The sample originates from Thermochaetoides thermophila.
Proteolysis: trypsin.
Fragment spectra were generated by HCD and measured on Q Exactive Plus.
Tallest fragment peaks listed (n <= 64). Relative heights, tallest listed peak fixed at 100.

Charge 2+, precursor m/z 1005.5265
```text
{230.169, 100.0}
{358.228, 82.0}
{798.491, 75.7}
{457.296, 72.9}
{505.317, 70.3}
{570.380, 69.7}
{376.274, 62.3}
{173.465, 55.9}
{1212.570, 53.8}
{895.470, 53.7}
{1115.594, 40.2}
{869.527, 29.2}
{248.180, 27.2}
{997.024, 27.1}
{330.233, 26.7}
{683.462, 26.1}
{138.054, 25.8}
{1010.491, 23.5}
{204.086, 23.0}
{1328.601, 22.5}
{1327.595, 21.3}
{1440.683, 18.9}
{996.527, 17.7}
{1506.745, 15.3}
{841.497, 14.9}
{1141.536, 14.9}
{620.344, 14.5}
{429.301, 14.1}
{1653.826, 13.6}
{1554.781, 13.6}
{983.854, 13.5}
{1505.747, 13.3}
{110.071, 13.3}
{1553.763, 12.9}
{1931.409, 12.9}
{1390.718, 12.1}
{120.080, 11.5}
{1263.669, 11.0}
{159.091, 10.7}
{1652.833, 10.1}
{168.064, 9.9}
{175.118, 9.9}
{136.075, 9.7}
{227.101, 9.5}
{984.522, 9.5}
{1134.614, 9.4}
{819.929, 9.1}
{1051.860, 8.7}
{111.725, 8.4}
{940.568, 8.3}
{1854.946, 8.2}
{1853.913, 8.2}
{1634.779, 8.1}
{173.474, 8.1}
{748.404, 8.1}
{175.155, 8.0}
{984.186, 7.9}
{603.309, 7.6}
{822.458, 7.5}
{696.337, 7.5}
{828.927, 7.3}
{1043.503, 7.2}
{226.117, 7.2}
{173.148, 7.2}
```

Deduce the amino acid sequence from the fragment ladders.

Neutral mass 2009.038 Da (precursor m/z 1005.5265, 2+).

y ladder, starting at 19.018 for water plus a proton, read from the C-terminus:
y1 376.274: +357.256 = K(+229.16)
y2 505.317: +129.043 = E
y3 620.344: +115.027 = D
y4 748.404: +128.060 = Q
y5 895.470: +147.066 = F
y6 1010.491: +115.021 = D
y7 1141.536: +131.045 = M
y8 1212.570: +71.034 = A
y9 1327.595: +115.025 = D
y10 1440.683: +113.088 = L/I
y11 1553.763: +113.080 = L/I
y12 1652.833: +99.070 = V
Gap between the last y ion and the whole peptide (MH+): 357.21 = Q with the terminal +229.16

b series, N-terminal end first, starting from the mass of a proton (1.007):
b1 358.228: +357.221 = Q with the terminal +229.16
b2 457.296: +99.068 = V
b3 570.380: +113.084 = L/I
b4 683.462: +113.082 = L/I
b5 798.491: +115.029 = D
b6 869.527: +71.036 = A
b8 1115.594: +246.067 = tentatively D + M, order unknown
b10 1390.718: +275.124 = tentatively F + Q, order unknown
b11 1505.747: +115.029 = D
b12 1634.779: +129.032 = E
Mass difference, last b ion to MH+ minus H2O: 357.26 = K(+229.16)

Peptide: (tmt)-QVLLDAMDFQDEK(tmt) | calculated mass: 2009.055 Da. These steps cannot tell L from I.

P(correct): 0.90
Marked peaks: y1 376.27; y2 505.32; y3 620.34; y4 748.40; y5 895.47; y6 1010.49; y7 1141.54; y8 1212.57; y9 1327.60; y10 1440.68; y11 1553.76; y12 1652.83; b1 358.23; b2 457.30; b3 570.38; b4 683.46; b5 798.49; b6 869.53; b8 1115.59; b10 1390.72; b11 1505.75; b12 1634.78; a1 330.23; a2 429.30; precursor-H2O²⁺ 996.53; precursor-NH3²⁺ 997.02; immonium F 120.08; tag ion 230.17; y9 isotope 1328.60; b11 isotope 1506.75; y12 isotope 1653.83